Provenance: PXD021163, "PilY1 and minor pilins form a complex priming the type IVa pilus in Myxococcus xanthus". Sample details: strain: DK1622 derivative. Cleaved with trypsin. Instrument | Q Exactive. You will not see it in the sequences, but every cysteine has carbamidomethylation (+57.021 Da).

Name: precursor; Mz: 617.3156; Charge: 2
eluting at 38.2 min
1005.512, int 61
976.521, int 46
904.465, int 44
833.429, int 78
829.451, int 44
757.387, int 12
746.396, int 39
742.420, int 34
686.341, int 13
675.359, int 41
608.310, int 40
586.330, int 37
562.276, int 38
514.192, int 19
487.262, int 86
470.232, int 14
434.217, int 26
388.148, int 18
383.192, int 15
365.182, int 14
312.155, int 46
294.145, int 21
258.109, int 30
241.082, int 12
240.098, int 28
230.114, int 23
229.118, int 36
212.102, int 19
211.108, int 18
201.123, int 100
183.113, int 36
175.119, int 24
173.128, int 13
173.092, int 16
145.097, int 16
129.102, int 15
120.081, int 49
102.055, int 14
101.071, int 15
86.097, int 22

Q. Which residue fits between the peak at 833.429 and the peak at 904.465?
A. The spacing of 71.036 matches alanine (A), whose residue mass is 71.037.

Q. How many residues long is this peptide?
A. Peptide length = 12 residues.

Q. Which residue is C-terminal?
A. R, arginine.

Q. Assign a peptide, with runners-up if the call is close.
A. EVTASALQAGMR
ID confidence: 0.99

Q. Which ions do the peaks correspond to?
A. 86.10 -> L/I immonium, 101.07 -> Q immonium, 102.06 -> a1, 145.10 -> int TA-CO, 173.09 -> int TA, 175.12 -> y1, 201.12 -> a2, 211.11 -> b2-H2O, 212.10 -> int ASA-H2O, 229.12 -> b2, 230.11 -> int ASA, 312.16 -> b3-H2O, 383.19 -> b4-H2O, 434.22 -> y4, 562.28 -> y5, 608.31 -> precursor-H2O++, 675.36 -> y6, 746.40 -> y7, 833.43 -> y8, 904.47 -> y9, 1005.51 -> y10

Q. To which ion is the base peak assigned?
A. The peak at m/z 201.123 is assigned to a2, which represents the first 2 residues (EV), charge 1+, minus CO.

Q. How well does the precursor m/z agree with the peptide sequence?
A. The theoretical m/z is 617.3164, which gives an error of -1.4 ppm.

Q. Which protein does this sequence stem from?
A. Hydroxymethylglutaryl-CoA lyase (MXAN_3753, Q1D5Y8), residues 141 to 152.

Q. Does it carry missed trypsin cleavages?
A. It has none.